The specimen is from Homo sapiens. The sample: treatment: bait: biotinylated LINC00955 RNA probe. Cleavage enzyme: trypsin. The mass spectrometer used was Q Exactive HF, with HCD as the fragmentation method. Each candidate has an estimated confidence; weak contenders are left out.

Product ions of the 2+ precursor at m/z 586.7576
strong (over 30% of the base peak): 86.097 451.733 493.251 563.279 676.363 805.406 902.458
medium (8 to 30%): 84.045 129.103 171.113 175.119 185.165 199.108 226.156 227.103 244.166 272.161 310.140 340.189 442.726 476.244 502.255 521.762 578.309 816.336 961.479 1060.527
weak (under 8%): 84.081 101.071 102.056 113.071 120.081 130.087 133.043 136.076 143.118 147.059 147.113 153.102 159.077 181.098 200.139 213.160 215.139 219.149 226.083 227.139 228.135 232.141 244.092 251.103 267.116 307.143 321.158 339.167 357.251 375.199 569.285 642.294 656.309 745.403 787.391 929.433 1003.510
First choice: ENLC[Carbamidomethyl]STFC[Propionamide]K (prob. 40%)
Measured neutral mass: 1171.501 Da
Peak assignments: immonium E-H2O 84.045, immonium K-NH3 84.081, immonium L/I 86.097, a1+ 102.056, immonium F 120.081, y1-H2O+ 129.103, y1-NH3+ 130.087, immonium C(cam) 133.043, y1+ 147.113, b2-H2O+ 226.083, b2+ 244.092, y2+ 321.158, b3-H2O+ 339.167, y4+ 569.285, y5+ 656.309, y6+ 816.336, y7+ 929.433